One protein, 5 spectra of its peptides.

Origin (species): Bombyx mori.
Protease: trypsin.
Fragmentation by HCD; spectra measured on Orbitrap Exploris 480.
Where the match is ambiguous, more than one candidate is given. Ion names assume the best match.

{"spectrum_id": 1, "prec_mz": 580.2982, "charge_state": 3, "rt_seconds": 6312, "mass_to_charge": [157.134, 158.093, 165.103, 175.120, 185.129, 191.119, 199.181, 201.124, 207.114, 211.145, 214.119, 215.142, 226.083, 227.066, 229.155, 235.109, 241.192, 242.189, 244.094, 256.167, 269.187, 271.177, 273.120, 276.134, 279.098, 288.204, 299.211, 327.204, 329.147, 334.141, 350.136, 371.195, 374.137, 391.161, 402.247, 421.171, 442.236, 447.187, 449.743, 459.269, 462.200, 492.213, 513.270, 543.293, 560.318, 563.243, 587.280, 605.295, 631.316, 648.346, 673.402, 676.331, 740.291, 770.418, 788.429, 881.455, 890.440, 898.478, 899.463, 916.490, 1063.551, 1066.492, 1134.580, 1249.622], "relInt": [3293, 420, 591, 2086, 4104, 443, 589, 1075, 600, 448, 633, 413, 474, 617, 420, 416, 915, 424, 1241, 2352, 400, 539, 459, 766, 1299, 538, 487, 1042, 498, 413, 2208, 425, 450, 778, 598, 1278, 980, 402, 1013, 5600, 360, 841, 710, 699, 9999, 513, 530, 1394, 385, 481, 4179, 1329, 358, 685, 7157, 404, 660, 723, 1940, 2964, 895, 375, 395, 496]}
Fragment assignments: y1 175.12, y2 288.20, y3 402.25, y4 459.27, y5 560.32, y6 673.40, y7 788.43, y8 916.49, y9 1063.55, y11 1249.62, b2 185.13, b3 256.17, b4 327.20, b6 605.30, b7 676.33, b10 1066.49, y1-NH3 158.09, y2-NH3 271.18, y5-NH3 543.29, y7-H2O 770.42, y8-H2O 898.48, y8-NH3 899.46, y8-H2O 2+ 449.74, b6-H2O 587.28, a2 157.13, a4 299.21, int. AY-CO 207.11, int. AAA 214.12, int. LT 215.14, int. AY 235.11, int. QD 244.09, int. TGN 273.12, int. FQ 276.13, int. YD 279.10, int. DAF 334.14, int. AYD 350.14, int. FQD 391.16, int. AAYD 421.17, int. DAFQ 462.20
First choice: LAAAYDAFQDLTGNLR
Probability: 0.99

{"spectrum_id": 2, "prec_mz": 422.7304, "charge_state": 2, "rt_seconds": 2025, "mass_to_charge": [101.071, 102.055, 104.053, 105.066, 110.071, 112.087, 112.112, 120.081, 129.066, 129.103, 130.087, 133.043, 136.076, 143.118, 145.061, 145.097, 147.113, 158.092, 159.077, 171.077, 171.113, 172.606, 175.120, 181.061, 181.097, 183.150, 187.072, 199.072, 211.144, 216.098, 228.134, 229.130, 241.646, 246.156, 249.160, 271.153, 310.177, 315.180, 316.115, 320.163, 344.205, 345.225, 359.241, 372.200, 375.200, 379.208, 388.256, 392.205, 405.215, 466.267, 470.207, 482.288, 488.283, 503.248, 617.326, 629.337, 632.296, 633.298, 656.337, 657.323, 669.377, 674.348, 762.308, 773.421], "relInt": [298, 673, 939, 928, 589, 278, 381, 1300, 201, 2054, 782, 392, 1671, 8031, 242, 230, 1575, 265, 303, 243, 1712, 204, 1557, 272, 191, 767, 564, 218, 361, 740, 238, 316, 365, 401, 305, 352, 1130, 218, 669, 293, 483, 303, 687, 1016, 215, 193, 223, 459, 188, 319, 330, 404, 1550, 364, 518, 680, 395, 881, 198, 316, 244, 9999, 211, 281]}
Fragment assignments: y1 175.12, y2 246.16, y3 359.24, y4 488.28, y5 617.33, y6 674.35, y7 773.42, b2 171.11, b3 228.13, y1-NH3 158.09, y2-NH3 229.13, y6-H2O 656.34, y6-NH3 657.32, a2 143.12, int. GE-CO 159.08, int. GE 187.07, int. GEE 316.12, immonium E 102.06, immonium R-NH3 112.09
First choice: AVGEEIAR
Probability: 0.99

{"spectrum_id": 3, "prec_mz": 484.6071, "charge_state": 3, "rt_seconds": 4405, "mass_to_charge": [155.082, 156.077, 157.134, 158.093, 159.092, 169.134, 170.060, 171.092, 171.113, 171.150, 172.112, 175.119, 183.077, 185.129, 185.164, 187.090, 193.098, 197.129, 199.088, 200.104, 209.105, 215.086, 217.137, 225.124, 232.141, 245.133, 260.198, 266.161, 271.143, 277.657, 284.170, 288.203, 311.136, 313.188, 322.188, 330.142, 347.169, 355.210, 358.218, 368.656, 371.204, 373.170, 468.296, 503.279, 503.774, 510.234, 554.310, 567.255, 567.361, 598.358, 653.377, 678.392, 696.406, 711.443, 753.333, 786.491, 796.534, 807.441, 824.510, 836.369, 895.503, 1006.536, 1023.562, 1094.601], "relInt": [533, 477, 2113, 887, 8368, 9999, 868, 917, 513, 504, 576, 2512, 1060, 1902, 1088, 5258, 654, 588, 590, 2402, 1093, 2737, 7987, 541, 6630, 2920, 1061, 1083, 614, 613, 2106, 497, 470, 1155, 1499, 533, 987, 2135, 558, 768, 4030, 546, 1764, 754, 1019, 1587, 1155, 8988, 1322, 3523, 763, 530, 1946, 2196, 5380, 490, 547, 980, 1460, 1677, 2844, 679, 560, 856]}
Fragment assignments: y2 284.17, y3 355.21, y4 468.30, y5 567.36, y6 696.41, y8 895.50, y9 1023.56, y10 1094.60, b2 245.13, b3 358.22, y2-H2O 266.16, y6-H2O 678.39, y7-NH3 807.44, y9-NH3 1006.54, y9-H2O 2+ 503.28, y9-NH3 2+ 503.77, a2 217.14, int. AQA 271.14, int. LAQ 313.19, int. IAH 322.19
First choice: LMLAQAQEVIAHK
Probability: 0.99

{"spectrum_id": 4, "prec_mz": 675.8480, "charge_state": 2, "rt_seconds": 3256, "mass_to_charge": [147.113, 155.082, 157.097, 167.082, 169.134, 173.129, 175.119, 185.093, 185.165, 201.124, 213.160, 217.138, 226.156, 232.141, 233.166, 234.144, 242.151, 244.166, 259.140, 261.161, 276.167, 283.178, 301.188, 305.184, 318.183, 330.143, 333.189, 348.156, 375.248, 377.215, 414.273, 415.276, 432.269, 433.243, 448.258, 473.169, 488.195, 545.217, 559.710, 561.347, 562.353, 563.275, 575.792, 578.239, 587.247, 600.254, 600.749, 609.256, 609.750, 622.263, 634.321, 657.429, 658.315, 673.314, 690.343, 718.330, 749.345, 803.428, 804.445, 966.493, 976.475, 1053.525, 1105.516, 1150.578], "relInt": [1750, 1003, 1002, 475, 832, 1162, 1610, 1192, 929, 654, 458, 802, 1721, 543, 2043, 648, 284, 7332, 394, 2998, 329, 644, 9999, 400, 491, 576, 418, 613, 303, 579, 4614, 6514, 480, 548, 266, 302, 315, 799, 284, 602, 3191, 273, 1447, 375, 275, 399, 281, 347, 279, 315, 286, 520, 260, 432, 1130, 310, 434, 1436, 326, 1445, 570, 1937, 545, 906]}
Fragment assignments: y1 147.11, y2 234.14, y3 305.18, y4 433.24, y6 690.34, y7 803.43, y8 966.49, y9 1053.53, y10 1150.58, y10 2+ 575.79, b2 201.12, y6-NH3 673.31, a2 173.13
First choice: LSPSYLQEQASK
Probability: 0.99
Probable second peptide in the scan: LMEGGLDADTATR, charge 2, m/z 675.32; its peaks: y1 175.12, y2 276.17, y6 634.32, y7 749.35, y10 976.48, y11 1105.52

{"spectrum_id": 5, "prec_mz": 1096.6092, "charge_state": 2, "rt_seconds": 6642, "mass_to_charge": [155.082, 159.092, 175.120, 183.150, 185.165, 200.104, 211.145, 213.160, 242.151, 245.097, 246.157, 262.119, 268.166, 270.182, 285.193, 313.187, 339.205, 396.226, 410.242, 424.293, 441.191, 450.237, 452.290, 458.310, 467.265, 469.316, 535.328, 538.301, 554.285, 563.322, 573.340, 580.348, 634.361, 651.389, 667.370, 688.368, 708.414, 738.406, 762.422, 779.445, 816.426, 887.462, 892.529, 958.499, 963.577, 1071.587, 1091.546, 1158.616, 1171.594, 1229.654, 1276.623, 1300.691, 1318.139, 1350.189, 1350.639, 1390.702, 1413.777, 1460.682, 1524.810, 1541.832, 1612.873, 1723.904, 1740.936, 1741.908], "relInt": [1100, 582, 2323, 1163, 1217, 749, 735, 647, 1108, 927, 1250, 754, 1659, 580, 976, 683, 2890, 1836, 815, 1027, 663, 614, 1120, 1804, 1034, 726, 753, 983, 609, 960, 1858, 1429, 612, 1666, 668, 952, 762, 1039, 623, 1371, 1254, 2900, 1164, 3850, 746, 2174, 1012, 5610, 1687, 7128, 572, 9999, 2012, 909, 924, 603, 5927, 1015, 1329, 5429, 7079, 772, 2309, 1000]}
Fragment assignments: y1 175.12, y2 246.16, y4 458.31, y5 573.34, y6 688.37, y7 816.43, y8 887.46, y9 958.50, y10 1071.59, y11 1158.62, y12 1229.65, y13 1300.69, y14 1413.78, y15 1541.83, y16 1612.87, y17 1740.94, b3 242.15, b4 339.21, b5 452.29, b6 580.35, b7 651.39, b8 779.45, b9 892.53, y15-NH3 1524.81, y17-NH3 1723.90, b6-NH3 563.32, b7-NH3 634.36, b8-NH3 762.42, a5 424.29, int. GP 155.08, int. PL-CO 183.15, int. LV-CO 185.17, int. QA 200.10, int. PL 211.15, int. LV 213.16, int. LGP 268.17, int. LQA 313.19, int. GPLQ 396.23, int. PLQA 410.24, int. PLQAQ 538.30
First choice: ALGPLQAQLAASLAAQDDLVAR
Probability: 0.99

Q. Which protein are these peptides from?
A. BRO1 domain-containing protein (A0A8R1WH06).

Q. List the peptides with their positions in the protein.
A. LMLAQAQEVIAHK (185-197), AVGEEIAR (267-274), LSPSYLQEQASK (289-300), ALGPLQAQLAASLAAQDDLVAR (604-625), LAAAYDAFQDLTGNLR (650-665).

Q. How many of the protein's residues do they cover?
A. 9% of the sequence (71 out of 825 residues).